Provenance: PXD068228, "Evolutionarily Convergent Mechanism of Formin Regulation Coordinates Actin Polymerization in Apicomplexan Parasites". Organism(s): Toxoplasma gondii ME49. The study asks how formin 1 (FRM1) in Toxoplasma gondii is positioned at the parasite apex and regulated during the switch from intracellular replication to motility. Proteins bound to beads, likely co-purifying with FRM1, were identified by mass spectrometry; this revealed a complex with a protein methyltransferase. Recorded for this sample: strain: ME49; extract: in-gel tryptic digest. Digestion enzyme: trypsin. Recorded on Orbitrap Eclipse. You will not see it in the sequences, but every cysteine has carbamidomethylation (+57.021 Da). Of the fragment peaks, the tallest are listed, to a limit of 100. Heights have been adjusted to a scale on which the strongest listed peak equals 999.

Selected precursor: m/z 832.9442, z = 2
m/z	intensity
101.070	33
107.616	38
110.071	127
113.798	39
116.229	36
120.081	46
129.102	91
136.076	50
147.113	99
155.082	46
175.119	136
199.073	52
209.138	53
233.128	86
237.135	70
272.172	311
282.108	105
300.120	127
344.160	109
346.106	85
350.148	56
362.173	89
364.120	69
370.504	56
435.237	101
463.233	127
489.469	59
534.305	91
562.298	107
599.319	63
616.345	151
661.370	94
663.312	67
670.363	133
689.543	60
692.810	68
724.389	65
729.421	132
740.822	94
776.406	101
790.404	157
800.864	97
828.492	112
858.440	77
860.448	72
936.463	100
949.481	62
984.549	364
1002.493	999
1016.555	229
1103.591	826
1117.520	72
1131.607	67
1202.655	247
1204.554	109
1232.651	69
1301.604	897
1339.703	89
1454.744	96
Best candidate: LPDHVSGMVLPSVSAR - 99%
PTMs: none
Bonds covered: 10 of 15
Protein: Rhoptry neck protein RON8 (RON8, S8F1T4)
Protein positions: 445-460
Species: Toxoplasma gondii
Assignments: 110.07 -> immonium H, 175.12 -> y1, 350.15 -> PDH internal, 435.24 -> a4, 463.23 -> b4, 534.31 -> a5, 562.30 -> b5, 599.32 -> y6-17, 616.35 -> y6, 670.36 -> y13^2, 729.42 -> y7, 776.41 -> y15^2, 828.49 -> y8, 936.46 -> b9, 1016.56 -> y10, 1103.59 -> y11, 1202.66 -> y12, 1339.70 -> y13, 1454.74 -> y14
Probably co-isolated: DTM(+15.99)PSDPDEFLEPR, charge 2, m/z 832.86; its peaks: 272.17 -> y2, 364.12 -> b3, 661.37 -> y5, 1002.49 -> y8, 1117.52 -> y9, 1204.55 -> y10, 1301.60 -> y11